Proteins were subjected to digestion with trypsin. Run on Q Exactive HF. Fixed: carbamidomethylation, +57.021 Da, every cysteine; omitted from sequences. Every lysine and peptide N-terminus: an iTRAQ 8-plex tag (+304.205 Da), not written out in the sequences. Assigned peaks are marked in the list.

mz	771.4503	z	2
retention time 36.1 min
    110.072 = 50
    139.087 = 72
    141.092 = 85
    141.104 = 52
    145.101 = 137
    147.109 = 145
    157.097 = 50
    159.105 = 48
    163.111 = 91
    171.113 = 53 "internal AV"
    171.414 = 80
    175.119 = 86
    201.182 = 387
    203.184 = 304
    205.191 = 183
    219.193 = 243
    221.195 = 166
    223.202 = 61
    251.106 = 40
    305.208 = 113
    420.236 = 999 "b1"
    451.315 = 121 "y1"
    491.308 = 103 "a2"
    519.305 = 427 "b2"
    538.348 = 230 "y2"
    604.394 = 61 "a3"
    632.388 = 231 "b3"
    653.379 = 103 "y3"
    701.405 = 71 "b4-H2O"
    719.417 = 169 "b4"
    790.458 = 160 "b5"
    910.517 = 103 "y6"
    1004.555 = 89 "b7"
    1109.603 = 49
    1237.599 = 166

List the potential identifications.
#1 DVISAVDSK	near certain, 99%

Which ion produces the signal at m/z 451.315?
At m/z 451.315 the ion is y1, which denotes the last residue (K), charge 1+.